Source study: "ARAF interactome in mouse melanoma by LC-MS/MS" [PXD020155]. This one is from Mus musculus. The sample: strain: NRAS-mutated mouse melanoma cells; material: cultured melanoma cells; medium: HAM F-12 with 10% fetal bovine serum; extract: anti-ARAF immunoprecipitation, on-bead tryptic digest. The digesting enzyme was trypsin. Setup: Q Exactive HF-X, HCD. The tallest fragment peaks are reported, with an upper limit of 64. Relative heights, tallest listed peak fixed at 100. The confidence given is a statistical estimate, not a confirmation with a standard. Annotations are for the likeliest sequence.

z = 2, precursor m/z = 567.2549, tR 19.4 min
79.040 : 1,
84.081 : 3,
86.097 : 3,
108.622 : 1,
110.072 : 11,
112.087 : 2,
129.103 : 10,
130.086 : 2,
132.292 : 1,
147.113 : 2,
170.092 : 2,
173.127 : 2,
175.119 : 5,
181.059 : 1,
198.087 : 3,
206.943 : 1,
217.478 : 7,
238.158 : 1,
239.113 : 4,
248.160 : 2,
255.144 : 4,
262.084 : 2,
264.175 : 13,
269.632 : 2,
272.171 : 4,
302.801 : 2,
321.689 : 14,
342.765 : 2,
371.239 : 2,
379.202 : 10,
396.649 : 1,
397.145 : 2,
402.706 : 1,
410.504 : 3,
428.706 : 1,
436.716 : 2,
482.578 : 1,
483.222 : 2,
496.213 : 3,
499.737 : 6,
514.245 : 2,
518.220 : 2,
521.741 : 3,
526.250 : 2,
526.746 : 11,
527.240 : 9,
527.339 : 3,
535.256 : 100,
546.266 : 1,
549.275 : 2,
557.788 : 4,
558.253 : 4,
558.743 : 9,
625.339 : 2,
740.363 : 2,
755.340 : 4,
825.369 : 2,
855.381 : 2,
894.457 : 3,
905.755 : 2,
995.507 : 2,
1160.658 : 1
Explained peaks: precursor-CH4SO++ = 535.256 | y5++ = 321.689 | y4++ = 264.175 | y6++ = 379.202 | precursor-NH3++ = 558.743 | y1 = 175.119 | y2 = 272.171 | precursor-H2O++ = 558.253 | y2-NH3 = 255.144 | y4 = 527.339 | b2-CH4SO = 198.087 | y7-NH3 = 855.381 | y5-NH3 = 625.339 | y3 = 371.239 | imm(R-NH3) = 112.087 | y6-NH3 = 740.363 | b2 = 262.084 | y7++ = 436.716
Best hit: NM(ox)DDDRVPR, 0.99
Molecular formula: C43H72N16O18S; Theoretical neutral mass: 1132.4931 Da; Mass error: +1.9 ppm; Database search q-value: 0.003; Protein: Eukaryotic translation initiation factor 3 subunit A (Eif3a, P23116); Protein positions: 1112-1120; Organism: Mus musculus; Precursor neutral mass: 1132.495 Da; Order taken from the database: N1-M2